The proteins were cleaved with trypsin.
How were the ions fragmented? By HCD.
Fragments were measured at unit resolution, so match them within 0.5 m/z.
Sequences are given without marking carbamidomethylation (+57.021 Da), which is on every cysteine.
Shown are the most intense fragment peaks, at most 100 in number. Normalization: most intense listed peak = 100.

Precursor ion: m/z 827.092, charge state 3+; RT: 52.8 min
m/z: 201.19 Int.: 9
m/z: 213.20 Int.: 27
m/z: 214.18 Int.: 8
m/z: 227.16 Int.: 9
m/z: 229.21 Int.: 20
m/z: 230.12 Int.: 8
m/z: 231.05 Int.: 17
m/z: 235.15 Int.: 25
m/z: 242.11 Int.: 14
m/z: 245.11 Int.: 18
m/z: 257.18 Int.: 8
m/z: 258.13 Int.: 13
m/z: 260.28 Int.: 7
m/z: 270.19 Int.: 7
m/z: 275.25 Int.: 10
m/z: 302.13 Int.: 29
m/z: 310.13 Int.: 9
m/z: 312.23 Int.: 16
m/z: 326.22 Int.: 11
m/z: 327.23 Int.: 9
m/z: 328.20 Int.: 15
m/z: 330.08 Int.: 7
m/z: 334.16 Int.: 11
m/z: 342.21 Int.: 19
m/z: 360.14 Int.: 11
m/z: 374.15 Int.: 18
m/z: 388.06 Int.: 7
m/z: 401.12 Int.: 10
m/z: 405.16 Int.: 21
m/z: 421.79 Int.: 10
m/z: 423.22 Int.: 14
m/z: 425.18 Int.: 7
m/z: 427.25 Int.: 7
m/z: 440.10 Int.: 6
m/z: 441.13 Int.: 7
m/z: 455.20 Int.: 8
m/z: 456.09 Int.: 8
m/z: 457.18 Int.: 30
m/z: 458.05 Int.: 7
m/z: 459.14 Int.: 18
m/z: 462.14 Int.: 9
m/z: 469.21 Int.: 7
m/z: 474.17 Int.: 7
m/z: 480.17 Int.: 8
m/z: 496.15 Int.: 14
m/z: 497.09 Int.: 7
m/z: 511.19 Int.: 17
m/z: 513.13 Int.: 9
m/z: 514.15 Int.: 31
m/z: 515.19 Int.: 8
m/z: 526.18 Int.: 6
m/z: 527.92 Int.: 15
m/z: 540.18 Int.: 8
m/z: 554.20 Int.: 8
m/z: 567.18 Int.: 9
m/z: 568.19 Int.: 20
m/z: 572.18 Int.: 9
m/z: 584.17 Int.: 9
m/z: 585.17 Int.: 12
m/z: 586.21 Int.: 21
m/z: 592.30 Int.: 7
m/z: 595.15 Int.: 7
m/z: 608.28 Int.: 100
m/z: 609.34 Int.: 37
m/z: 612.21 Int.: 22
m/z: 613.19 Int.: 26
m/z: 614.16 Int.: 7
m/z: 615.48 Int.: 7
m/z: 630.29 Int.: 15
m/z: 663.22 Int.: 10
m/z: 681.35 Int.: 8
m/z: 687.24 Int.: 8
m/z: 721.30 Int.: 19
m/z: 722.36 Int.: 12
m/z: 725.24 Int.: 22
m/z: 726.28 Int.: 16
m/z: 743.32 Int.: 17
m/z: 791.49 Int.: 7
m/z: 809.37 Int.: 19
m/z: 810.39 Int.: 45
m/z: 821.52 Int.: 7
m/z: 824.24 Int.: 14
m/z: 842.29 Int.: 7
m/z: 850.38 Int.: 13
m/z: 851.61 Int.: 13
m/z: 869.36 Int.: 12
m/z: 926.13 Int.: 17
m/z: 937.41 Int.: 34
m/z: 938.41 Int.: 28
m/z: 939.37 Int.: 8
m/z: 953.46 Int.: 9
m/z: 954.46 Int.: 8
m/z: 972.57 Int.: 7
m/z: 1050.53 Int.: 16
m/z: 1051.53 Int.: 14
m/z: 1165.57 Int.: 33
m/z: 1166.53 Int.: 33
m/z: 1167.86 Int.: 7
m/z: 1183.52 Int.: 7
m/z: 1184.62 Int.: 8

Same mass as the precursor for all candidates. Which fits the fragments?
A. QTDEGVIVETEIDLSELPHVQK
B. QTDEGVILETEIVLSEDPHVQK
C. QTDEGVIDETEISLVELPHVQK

Selected: A, QTDEGVIVETEIDLSELPHVQK.

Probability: 0.99
Fragment matches:
608.28 → y_5
810.39 → y_14-H2O++
609.34 → y_5 iso1
937.41 → y_8
1165.57 → y_10
514.15 → b_5-NH3
457.18 → b_4-NH3
613.19 → b_6-NH3
725.24 → b_7-H2O
612.21 → b_6-H2O
721.30 → y_6
374.15 → y_3
511.19 → y_4
743.32 → b_7
1050.53 → y_9
630.29 → b_6
1051.53 → y_9 iso1
850.38 → y_7
869.36 → y_15++
275.25 → y_2
513.13 → b_5-H2O
257.18 → y_2-H2O
515.19 → b_5-NH3 iso1
1183.52 → b_11-H2O
842.29 → b_8
474.17 → b_4
614.16 → b_6-NH3 iso1
458.05 → b_4-NH3 iso1
469.21 → y_8++
592.30 → b_11-H2O++